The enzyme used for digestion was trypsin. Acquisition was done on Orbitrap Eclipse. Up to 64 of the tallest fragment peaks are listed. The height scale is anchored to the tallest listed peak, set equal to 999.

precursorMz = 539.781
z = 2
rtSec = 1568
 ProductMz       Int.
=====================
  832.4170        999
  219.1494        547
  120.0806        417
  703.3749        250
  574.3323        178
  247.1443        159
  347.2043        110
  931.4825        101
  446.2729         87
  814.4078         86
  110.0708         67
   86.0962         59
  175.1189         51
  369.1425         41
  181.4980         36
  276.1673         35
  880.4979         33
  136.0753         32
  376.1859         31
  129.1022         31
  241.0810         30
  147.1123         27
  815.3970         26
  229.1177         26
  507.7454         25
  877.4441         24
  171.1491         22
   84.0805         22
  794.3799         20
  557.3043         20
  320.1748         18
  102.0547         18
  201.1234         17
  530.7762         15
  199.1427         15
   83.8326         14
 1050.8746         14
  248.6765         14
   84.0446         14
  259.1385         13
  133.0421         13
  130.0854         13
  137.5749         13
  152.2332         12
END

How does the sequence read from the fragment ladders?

The 2+ precursor ion, m/z 539.781, has neutral mass 1077.547 Da.

y series | from C-terminus | start H2O + H+ (19.018):
y1 175.1189: +156.1011 = R
y2 276.1673: +101.0484 = T
y3 347.2043: +71.0370 = A
y4 446.2729: +99.0686 = V
y5 574.3323: +128.0594 = Q
y6 703.3749: +129.0426 = E
y7 832.4170: +129.0421 = E
y8 931.4825: +99.0655 = V
Whole peptide (MH+) minus the last y ion: 147.07 = F

We read the b series from the N-terminus, starting from a proton (1.007):
b2 247.1443: +246.1370 = a gap that fits F + V (order open)
b3 376.1859: +129.0416 = E

The peptide comes out as FVEEQVATR, calculated mass 1077.545 Da.

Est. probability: 0.99
Peak assignments: Imm-E-H2O at 84.0446; Imm-E at 102.0547; Imm-F at 120.0806; y1 at 175.1189; VE-CO internal at 201.1234; a2 at 219.1494; VE internal at 229.1177; b2 at 247.1443; y2-NH3 at 259.1385; y2 at 276.1673; y3 at 347.2043; b3 at 376.1859; y4 at 446.2729; prec-H2O^2 at 530.7762; y5-NH3 at 557.3043; y5 at 574.3323; y6 at 703.3749; y7-H2O at 814.4078; y7-NH3 at 815.3970; y7 at 832.4170; y8 at 931.4825